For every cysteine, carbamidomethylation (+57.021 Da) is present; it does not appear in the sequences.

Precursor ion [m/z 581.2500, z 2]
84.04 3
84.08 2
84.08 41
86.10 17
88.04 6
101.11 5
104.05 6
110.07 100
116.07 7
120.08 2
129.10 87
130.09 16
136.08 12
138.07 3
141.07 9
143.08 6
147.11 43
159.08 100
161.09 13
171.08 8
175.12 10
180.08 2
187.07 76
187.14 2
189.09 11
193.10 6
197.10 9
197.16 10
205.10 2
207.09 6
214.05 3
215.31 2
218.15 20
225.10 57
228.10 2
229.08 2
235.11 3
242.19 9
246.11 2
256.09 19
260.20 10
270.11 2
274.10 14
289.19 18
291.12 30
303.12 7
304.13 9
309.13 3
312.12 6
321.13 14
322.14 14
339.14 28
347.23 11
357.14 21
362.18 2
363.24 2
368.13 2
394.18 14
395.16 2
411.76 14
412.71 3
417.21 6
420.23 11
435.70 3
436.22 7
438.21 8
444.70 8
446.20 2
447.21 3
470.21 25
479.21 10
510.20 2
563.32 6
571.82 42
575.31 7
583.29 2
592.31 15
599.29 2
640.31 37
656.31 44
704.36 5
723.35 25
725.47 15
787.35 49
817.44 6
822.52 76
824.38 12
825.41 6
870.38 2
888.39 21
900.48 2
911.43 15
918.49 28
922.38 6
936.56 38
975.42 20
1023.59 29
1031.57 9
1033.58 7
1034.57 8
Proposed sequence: DASTM(ox)GYMAAK (confidence 55%) / DASTMGYM(ox)AAK (confidence 45%)
Localization is not certain.
Protein match: Heat shock protein 83 (A0A7M7GKI1) | Neutral mass: 1160.485 Da
Annotated peaks, taking the likeliest candidate: 159.08: a2, 129.10: y1-H2O, 187.07: b2, 787.35: y7, 147.11: y1, 84.08: K-NH3 immonium, 640.31: y6, 723.35: y7-CH4SO, 888.39: y8, 357.14: b4-H2O, 975.42: y9, 218.15: y2, 256.09: b3-H2O, 289.19: y3, 130.09: y1-NH3, 911.43: y9-CH4SO, 274.10: b3, 394.18: y7++, 136.08: Y immonium, 420.23: y4, 479.21: y9-H2O++, 444.70: y8++, 104.05: M immonium, 88.04: a1, 101.11: K immonium, 435.70: y8-H2O++, 870.38: y8-H2O, 246.11: a3, 362.18: y7-CH4SO++, 583.29: y5, 368.13: int. M(ox)GY

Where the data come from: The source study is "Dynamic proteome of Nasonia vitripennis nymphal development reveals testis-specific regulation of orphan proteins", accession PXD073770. The origin of the sample is Nasonia vitripennis. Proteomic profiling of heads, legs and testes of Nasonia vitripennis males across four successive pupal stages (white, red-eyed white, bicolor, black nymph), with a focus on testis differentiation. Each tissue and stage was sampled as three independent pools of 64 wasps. Proteins were subjected to digestion with trypsin. Data were collected on Q Exactive HF.